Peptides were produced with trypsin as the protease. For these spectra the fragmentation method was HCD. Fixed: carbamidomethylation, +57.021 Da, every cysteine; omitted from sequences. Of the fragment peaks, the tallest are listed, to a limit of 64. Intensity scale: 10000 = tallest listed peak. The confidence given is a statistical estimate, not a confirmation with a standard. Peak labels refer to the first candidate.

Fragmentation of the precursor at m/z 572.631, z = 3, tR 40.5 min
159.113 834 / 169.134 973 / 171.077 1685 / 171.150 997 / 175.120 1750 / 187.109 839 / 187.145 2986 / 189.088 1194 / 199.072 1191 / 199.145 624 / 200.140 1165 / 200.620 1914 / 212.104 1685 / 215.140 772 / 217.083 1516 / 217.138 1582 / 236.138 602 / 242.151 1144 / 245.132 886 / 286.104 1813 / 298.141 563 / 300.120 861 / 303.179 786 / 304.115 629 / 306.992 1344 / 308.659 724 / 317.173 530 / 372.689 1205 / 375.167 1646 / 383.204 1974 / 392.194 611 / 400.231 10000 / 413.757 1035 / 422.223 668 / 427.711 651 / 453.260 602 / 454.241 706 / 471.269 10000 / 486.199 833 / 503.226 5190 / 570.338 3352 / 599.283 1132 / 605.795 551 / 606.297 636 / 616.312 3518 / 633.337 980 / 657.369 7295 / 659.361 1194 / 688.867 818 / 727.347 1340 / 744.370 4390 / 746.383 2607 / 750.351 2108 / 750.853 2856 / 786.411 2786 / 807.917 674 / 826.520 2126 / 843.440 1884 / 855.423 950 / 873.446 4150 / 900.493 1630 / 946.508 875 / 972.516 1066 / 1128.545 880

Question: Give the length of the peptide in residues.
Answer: The peptide is 16 residues long.

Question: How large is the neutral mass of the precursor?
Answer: 1714.871 Da, calculated as (m/z − 1.00728) × 3.

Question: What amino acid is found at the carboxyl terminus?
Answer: Arginine, R.

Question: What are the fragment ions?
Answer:
  175.120 y1 +R
  303.179 y3 +GA
  400.231 y4 +P
  200.620 y4²⁺
  471.269 y5 +A
  236.138 y5²⁺
  570.338 y6 +V
  657.369 y7 +S
  786.411 y8 +E
  873.446 y9 +S
  972.516 y10 +V
  212.104 b2 +PN
  375.167 b3 +Y
  503.226 b4 +Q
  616.312 b5 +L
  744.370 b6 +Q
  843.440 b7 +V
  383.204 y4-NH3
  454.241 y5-NH3
  486.199 b4-NH3
  599.283 b5-NH3
  727.347 b6-NH3
  1128.545 b10-H2O
  159.113 internal VS-CO
  187.109 internal VS
  189.088 internal SE-CO
  199.072 internal SE-H2O
  217.083 internal SE
  242.151 internal QL
  286.104 internal SES-H2O
  304.115 internal SES

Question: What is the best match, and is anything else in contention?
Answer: PNYQLQVSESVAPGAR, probability 0.99

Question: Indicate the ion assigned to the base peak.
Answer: m/z 400.231 is y4: the last 4 residues (PGAR), charge 1+.

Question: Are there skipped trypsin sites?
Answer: There are none.

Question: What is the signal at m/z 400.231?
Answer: mz=400.231; ion=y4; description=the last 4 residues (PGAR), charge 1+